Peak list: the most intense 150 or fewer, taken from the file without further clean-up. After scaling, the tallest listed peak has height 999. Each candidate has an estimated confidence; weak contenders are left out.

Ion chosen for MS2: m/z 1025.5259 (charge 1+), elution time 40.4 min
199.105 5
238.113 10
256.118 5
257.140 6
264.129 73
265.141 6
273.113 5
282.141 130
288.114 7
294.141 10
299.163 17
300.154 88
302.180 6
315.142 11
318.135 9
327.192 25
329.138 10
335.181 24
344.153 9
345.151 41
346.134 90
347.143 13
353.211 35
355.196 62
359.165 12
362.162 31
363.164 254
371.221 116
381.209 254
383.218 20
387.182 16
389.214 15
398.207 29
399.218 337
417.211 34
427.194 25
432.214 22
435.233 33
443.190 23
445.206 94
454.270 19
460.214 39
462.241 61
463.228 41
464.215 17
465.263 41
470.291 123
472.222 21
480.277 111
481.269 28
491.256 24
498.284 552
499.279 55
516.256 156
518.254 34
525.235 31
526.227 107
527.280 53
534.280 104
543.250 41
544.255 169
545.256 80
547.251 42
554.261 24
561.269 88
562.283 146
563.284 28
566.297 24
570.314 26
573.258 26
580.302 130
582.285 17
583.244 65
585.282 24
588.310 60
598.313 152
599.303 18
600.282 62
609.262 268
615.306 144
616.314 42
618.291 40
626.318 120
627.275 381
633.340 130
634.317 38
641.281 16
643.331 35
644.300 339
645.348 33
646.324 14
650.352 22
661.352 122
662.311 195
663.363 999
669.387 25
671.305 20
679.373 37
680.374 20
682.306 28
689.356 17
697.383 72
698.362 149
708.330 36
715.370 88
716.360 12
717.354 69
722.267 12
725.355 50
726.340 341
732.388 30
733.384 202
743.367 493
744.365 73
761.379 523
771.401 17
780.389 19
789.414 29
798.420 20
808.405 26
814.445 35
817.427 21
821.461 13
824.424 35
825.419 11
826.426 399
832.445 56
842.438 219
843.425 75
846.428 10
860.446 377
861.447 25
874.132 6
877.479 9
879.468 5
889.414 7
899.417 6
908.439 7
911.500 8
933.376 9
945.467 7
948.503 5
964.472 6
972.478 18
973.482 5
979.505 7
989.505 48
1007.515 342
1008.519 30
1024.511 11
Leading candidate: QAYPTTVVF, probability 99%
Chemical formula: C49H72N10O14 | Theoretical neutral mass: 1024.5229 Da | Cleavages seen: 7 of 8 | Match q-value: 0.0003 | Organism: Homo sapiens | Measured neutral mass: 1024.519 Da | Residues whose order the peaks leave open: Q1-A2
Interpreted peaks:
| m/z | ion |
|---|---|
| 199.105 | PT internal |
| 282.141 | PTT-H2O internal |
| 300.154 | PTT internal |
| 344.153 | YPT-H2O internal |
| 362.162 | YPT internal |
| 363.164 | b3 |
| 399.218 | PTTV internal |
| 432.214 | a4 |
| 443.190 | b4-NH3 |
| 460.214 | b4 |
| 465.263 | y4 |
| 498.284 | PTTVV internal |
| 499.279 | PTTVV internal iso1 |
| 543.250 | b5-H2O |
| 561.269 | b5 |
| 634.317 | a6 |
| 644.300 | b6-H2O |
| 645.348 | y6-H2O |
| 662.311 | b6 |
| 663.363 | y6 |
| 733.384 | a7 |
| 743.367 | b7-H2O |
| 744.365 | b7-H2O iso1 |
| 761.379 | b7 |
| 808.405 | y7-H2O |
| 826.426 | y7 |
| 832.445 | a8 |
| 842.438 | b8-H2O |
| 843.425 | b8-NH3 |
| 860.446 | b8 |
| 861.447 | b8 iso1 |
| 879.468 | y8-H2O |
| 1007.515 | precursor-H2O |
| 1008.519 | precursor-H2O iso1 |

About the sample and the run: The material is from Homo sapiens. Recorded for this sample: material: pleural effusion cells; clinical group: epithelioid malignant pleural mesothelioma; extract: HLA class I peptides (W6/32 immunoprecipitation). The peptides were not produced by a protease digestion step. The mass spectrometer used for acquisition was Bruker Daltonics timsTOF series.